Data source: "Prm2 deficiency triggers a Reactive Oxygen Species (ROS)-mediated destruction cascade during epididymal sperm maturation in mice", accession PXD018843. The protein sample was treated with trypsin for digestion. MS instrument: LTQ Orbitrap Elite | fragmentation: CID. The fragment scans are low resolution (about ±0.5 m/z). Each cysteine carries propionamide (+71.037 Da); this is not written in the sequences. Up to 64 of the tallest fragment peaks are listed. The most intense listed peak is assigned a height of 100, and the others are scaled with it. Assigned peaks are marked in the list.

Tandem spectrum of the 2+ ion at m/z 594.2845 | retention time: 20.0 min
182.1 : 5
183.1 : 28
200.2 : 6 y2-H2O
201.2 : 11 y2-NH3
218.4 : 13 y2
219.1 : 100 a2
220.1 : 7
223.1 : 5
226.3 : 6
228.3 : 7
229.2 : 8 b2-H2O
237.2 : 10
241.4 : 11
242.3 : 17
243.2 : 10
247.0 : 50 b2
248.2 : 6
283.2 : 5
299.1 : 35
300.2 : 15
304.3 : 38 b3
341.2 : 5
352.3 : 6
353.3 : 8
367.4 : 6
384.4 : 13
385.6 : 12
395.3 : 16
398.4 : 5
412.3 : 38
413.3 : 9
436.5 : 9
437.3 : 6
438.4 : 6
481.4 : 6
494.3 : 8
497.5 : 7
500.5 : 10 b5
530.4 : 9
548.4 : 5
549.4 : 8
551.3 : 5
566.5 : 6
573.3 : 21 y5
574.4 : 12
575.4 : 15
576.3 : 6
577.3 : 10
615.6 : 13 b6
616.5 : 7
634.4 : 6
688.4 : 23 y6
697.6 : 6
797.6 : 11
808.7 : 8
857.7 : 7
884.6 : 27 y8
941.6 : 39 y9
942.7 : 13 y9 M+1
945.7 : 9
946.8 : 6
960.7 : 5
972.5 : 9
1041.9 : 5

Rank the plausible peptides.
M(ox)VGPVDPEEAK
Estimated confidence: firm

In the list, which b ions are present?
b2, b3, b5 and b6.

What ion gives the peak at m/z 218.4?
m/z 218.4 corresponds to y2, i.e. the last 2 residues (AK), charge 1+.

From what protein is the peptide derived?
Thioredoxin domain-containing protein 3 (Nme8, Q715T0), residues 532 to 542.

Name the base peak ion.
m/z 219.1 is due to a2, that is, the first 2 residues (MV), charge 1+, minus CO.